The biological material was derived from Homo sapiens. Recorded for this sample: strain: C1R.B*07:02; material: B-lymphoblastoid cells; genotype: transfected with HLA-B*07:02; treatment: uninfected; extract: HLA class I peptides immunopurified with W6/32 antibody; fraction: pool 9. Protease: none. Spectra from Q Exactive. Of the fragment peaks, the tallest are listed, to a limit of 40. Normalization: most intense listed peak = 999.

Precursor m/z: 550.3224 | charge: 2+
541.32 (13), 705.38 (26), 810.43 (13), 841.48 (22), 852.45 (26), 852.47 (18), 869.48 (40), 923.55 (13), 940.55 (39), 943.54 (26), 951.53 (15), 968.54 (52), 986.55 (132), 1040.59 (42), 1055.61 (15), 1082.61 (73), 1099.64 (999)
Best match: RPRPNTFVI, 90%
Formula: C50H82N16O12; Theoretical neutral mass: 1098.6298 Da; Error: +0.4 ppm; Source protein: RAC-beta serine/threonine-protein kinase (AKT2, P31751); Precursor neutral mass: 1098.630 Da; Order taken from the database: P2-F7
Assigned peaks: 541.32 (parent-18(2+)), 705.38 (b6-17), 841.48 (a7), 852.45 (b7-17), 869.48 (b7), 940.55 (a8), 943.54 (y8), 951.53 (b8-17), 968.54 (b8), 1099.64 (parent)